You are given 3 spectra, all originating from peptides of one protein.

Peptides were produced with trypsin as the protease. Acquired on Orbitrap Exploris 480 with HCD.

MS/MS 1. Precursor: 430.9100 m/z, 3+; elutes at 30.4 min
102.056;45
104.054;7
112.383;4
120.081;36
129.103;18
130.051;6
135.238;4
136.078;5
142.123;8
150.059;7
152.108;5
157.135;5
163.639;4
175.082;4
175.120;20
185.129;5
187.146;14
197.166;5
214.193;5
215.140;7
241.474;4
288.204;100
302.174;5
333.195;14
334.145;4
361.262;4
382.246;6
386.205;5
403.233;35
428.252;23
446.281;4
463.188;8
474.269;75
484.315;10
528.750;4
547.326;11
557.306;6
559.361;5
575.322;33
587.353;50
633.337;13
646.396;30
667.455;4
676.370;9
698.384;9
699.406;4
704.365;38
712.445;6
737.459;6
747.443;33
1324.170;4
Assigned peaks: y2 = 288.204; y4 = 474.269; y5 = 587.353; imm E = 102.056; b6 = 704.365; imm F = 120.081; y3 = 403.233; b5 = 575.322; b4 = 428.252; y1 = 175.120; a5 = 547.326; y6-H2O = 698.384; a6 = 676.370; internal ADFE = 463.188; b5-H2O = 557.306; y3-NH3 = 386.205; a2 = 214.193; internal IA = 185.129; internal IA-CO = 157.135
Suggested sequence: KIADFELADLR
Estimated probability: 0.99

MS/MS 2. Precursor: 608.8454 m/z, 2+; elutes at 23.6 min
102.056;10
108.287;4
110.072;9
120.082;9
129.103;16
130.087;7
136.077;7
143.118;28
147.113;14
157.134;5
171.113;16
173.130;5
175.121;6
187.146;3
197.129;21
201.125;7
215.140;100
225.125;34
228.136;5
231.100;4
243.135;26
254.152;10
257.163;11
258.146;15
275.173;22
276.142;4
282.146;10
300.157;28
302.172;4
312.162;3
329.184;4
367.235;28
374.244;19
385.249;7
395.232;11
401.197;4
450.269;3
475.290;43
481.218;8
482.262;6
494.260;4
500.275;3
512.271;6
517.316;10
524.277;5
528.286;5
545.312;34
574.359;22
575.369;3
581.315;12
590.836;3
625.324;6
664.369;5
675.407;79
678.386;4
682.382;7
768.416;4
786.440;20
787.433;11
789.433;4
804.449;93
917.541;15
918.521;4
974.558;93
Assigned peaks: a2 = 215.140; y9 = 974.558; y7 = 804.449; y6 = 675.407; y4 = 475.290; b2-H2O = 225.125; b3 = 300.157; internal LG-CO = 143.118; b2 = 243.135; y5 = 574.359; y2 = 275.173; y7-H2O = 786.440; y3 = 374.244; internal LG = 171.113; y1-H2O = 129.103; y2-NH3 = 258.146; y8 = 917.541; y1 = 147.113; y2-H2O = 257.163; b4-H2O = 395.232; b3-H2O = 282.146; a1 = 102.056; y1-NH3 = 130.087; internal TV = 201.125; b6-H2O = 625.324; b5-H2O = 524.277; internal VQ = 228.136; internal TV-CO = 173.130; internal TVQ = 329.184; internal ET = 231.100; internal TVT = 302.172; y8-H2O 2+ = 450.269
Suggested sequence: ELGLETVTVQK
Estimated probability: 0.99

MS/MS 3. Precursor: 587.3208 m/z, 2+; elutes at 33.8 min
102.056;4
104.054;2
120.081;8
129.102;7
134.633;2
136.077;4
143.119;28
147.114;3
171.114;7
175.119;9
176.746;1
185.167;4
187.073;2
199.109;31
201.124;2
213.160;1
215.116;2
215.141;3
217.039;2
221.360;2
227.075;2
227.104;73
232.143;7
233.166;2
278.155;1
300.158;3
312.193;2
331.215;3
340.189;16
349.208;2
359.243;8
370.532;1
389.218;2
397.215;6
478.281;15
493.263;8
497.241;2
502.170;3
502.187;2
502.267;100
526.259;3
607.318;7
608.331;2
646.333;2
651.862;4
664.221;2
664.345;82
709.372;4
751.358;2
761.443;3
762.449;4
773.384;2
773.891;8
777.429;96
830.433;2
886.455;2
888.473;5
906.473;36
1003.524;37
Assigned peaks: y9 2+ = 502.267; y7 = 777.429; y6 = 664.345; internal PE = 227.104; y9 = 1003.524; y8 = 906.473; internal PE-CO = 199.109; a2 = 143.119; internal IPE = 340.189; y4 = 478.281; y1 = 175.119; y9-H2O 2+ = 493.263; imm F = 120.081; y2 = 232.143; y5 = 607.318; b2 = 171.114; b4 = 397.215; y8-H2O = 888.473; imm E = 102.056; y3 = 331.215; internal EIG = 300.158; internal GE = 187.073; y6-H2O = 646.333; y7 2+ = 389.218; y2-NH3 = 215.116
Suggested sequence: GIPEIGEFVGR
Estimated probability: 0.99

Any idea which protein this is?
Branched-chain amino acid ABC transporter substrate-binding protein (C3Y92_17535, A0A4P6HNW2, Solidesulfovibrio carbinolicus).

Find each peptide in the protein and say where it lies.
GIPEIGEFVGR (130-140), ELGLETVTVQK (190-200), KIADFELADLR (330-340).

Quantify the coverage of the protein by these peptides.
33/393 residues (8%).